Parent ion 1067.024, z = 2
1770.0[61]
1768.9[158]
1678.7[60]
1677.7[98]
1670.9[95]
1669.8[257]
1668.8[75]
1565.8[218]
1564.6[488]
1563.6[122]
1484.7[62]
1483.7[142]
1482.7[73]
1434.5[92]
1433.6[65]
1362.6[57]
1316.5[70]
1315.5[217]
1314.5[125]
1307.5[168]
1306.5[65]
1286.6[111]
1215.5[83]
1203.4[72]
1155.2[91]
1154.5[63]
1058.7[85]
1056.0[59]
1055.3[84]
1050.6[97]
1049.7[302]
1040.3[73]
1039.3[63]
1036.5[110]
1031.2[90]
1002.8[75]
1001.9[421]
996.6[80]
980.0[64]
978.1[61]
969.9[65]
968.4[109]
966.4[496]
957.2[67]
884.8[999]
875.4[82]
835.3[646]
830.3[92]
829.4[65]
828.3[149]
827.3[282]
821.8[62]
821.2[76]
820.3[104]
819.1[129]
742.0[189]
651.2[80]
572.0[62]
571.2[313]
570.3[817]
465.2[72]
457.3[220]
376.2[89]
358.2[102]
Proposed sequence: (+229.16)-QVLPC(+57.02)PDDC(+57.02)PAWVYAL - near certain
Bond coverage: 9 of 15 | Protein: Tyrosine-protein kinase transmembrane receptor ROR2 (ROR2, Q01974) | Protein's organism: Homo sapiens | Neutral mass: 2132.033 Da | Residues whose order the peaks leave open: P4-C5, P6-D7, P10-A11, V13-L16
Identified fragments: y4 465.2, y5 651.2, y7 819.1, y11 1306.5, y13 1563.6, b1 358.2, b2 457.3, b3 570.3, b5 827.3, b7 1039.3, b8 1154.5, b9 1314.5, b11 1482.7, b12 1668.8, b3 isotope 571.2, b5 isotope 828.3

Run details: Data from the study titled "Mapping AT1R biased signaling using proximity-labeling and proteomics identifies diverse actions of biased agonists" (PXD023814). The sample material stems from Homo sapiens. Sample details: material: cells (streptavidin-enriched proximity-labeled proteins); genotype: doxycycline-inducible AT1R-APEX overexpression; extract: biotin-streptavidin enrichment; method: TMT multiplexed labeling, Orbitrap. Proteolysis: trypsin. Fragmented using CID. Fragment m/z values are accurate only to about 0.5.